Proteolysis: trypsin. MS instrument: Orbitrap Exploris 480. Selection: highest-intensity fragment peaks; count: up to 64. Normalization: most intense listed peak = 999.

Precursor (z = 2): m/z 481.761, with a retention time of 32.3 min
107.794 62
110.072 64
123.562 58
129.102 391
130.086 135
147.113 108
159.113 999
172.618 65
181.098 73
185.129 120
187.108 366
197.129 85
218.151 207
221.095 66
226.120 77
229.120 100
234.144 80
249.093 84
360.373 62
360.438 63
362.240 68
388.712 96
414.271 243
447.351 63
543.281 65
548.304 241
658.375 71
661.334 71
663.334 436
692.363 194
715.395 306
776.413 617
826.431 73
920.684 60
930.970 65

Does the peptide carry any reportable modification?
No.

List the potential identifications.
SVLDADKSK (99%)

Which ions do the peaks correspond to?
[(129.102, "y1-18"), (130.086, "y1-17"), (147.113, "y1"), (159.113, "a2"), (187.108, "b2"), (229.120, "internal LD"), (234.144, "y2"), (362.240, "y3"), (388.712, "y7^2"), (548.304, "y5"), (663.334, "y6"), (776.413, "y7")]

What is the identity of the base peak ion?
The ion a2 accounts for m/z 159.113: the first 2 residues (SV), charge 1+, minus CO.